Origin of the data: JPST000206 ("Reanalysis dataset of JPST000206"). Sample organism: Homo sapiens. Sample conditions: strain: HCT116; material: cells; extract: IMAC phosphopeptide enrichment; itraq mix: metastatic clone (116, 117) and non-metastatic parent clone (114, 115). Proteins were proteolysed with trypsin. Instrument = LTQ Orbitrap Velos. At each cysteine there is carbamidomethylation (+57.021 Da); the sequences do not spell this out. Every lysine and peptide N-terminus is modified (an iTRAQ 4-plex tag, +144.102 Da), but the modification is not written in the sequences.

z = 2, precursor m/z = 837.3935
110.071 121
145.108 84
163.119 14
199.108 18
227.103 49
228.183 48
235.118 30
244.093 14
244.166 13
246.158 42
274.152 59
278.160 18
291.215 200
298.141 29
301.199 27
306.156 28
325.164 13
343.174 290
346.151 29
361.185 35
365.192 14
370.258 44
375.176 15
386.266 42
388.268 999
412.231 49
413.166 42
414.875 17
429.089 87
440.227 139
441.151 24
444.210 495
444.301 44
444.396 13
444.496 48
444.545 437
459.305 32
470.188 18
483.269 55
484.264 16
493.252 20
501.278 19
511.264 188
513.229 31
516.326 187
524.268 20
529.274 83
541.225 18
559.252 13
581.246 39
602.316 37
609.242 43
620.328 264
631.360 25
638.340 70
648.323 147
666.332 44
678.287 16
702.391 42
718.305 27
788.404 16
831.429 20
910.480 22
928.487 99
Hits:
* ES[Phospho]PAHPEADGAPK, firm
PTMs: phosphorylation on S2
Formula: C63[13C]6H109N18[15N]2O26P
Theoretical neutral mass: 1672.7702 Da
Mass error: +1.4 ppm
Intensity explained: 59%
Bond coverage: 11 of 12
Protein match: A-kinase anchor protein 17A (AKAP17A, Q02040)
Protein positions: 498-510
Taxon: Homo sapiens
Measured neutral mass: 1672.772 Da
Order not shown by the fragments: P3-A4
Assignments:
291.215: y1
388.268: y2
459.305: y3
516.326: y4
631.360: y5
702.391: y6
831.429: y7
928.487: y8
274.152: b1
441.151: b2
609.242: b4
370.258: y2-H2O
910.480: y8-H2O
524.268: y9-H2O^2
343.174: b2-H3PO4
440.227: b3-H3PO4
511.264: b4-H3PO4
648.323: b5-H3PO4
559.252: b10-H3PO4^2
246.158: a1
581.246: a4
788.404: prec-H3PO4^2
199.108: int(PE-CO)
227.103: int(PE)
235.118: int(HP)
244.093: int(ADG)
298.141: int(PEA)
306.156: int(PAH)
413.166: int(PEAD)
470.188: int(PEADG)
541.225: int(PEADGA)
110.071: immonium H
145.108: whole tag